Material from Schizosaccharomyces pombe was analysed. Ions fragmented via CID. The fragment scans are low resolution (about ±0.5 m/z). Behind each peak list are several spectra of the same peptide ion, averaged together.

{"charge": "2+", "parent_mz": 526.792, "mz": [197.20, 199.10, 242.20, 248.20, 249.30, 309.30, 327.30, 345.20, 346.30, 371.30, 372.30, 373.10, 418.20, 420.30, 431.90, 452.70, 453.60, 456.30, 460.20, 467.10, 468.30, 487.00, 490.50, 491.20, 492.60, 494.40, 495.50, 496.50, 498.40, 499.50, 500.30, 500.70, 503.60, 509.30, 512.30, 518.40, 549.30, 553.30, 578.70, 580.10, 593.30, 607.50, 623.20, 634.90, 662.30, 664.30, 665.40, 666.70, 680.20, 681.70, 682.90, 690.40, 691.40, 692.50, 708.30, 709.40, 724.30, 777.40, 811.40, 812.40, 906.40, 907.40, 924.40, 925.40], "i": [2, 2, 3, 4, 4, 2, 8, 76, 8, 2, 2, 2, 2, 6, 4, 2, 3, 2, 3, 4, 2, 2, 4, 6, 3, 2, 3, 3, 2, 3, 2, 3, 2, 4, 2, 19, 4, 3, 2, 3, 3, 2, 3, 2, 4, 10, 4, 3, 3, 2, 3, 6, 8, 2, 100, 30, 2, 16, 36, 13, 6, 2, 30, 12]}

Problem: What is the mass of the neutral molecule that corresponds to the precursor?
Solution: 1051.569 Da, calculated as (m/z − 1.00728) × 2.

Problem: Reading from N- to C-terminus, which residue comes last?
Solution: Lysine, symbol K.

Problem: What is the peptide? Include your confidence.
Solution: KLFGFDPTK, secure

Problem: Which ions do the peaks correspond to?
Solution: 242.20 -> b(2); 248.20 -> y(2); 345.20 -> y(3); 371.30 -> b(3)-H2O; 460.20 -> y(4); 593.30 -> b(5); 664.30 -> y(6); 665.40 -> y(6) iso1; 690.40 -> b(6)-H2O; 691.40 -> b(6)-NH3; 692.50 -> b(6)-NH3 iso1; 708.30 -> b(6); 709.40 -> b(6) iso1; 777.40 -> a(7); 811.40 -> y(7); 812.40 -> y(7) iso1; 924.40 -> y(8); 925.40 -> y(8) iso1

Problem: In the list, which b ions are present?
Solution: b2, b5 and b6.

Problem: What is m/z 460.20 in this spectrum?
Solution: The peak at m/z 460.20 belongs to y(4), i.e. the last 4 residues (DPTK), charge 1+.

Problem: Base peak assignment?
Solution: m/z 708.30 is b(6): the first 6 residues (KLFGFD), charge 1+.